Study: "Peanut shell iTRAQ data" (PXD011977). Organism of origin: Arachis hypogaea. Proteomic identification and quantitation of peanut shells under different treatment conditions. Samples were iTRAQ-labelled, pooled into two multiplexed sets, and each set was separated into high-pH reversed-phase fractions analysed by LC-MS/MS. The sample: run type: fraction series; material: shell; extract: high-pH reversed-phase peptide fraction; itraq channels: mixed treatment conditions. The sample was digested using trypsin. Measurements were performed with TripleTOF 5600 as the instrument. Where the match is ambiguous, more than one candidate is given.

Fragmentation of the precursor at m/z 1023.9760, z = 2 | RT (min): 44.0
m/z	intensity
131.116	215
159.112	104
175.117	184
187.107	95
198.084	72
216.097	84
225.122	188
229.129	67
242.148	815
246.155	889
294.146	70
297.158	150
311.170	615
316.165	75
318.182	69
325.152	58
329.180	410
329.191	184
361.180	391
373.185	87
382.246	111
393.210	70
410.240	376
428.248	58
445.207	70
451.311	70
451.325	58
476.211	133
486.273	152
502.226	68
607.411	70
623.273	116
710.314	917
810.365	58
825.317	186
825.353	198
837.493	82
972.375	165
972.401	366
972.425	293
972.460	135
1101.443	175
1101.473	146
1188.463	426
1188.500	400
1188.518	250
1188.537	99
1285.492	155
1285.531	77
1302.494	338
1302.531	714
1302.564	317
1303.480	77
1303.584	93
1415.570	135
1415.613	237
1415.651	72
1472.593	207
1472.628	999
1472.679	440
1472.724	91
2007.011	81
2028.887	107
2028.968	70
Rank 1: LQSVFGLNSEFDSFDDAR
Reliability: firm, 99%
PTMs: none | Error: +2.1 ppm | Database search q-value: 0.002 | Neutral mass: 2045.937 Da | Residues the ladder does not order: L1-Q2
What each peak is:
131.116	215	?
159.112	104	SV-CO internal
175.117	184	y_1+
187.107	95	SV internal
198.084	72	?
216.097	84	QS internal
225.122	188	b_2-NH3+
229.129	67	y_2-NH3+
242.148	815	b_2+
246.155	889	y_2+
294.146	70	?
297.158	150	?
311.170	615	b_3-H2O+
316.165	75	?
318.182	69	FGL internal
325.152	58	?
329.180	410	b_3+
329.191	184	?
361.180	391	y_3+
373.185	87	?
382.246	111	?
393.210	70	?
410.240	376	b_4-H2O+
428.248	58	b_4+
445.207	70	?
451.311	70	?
451.325	58	?
476.211	133	y_4+
486.273	152	?
502.226	68	?
607.411	70	?
623.273	116	y_5+
710.314	917	y_6+
810.365	58	y_14++
825.317	186	?
825.353	198	y_7+
837.493	82	?
972.375	165	?
972.401	366	y_8+
972.425	293	?
972.460	135	?
1101.443	175	y_9+
1101.473	146	?
1188.463	426	y_10+
1188.500	400	?
1188.518	250	?
1188.537	99	?
1285.492	155	y_11-NH3+
1285.531	77	?
1302.494	338	?
1302.531	714	y_11+
1302.564	317	?
1303.480	77	?
1303.584	93	?
1415.570	135	?
1415.613	237	y_12+
1415.651	72	?
1472.593	207	?
1472.628	999	y_13+
1472.679	440	?
1472.724	91	?
2007.011	81	?
2028.887	107	?
2028.968	70	?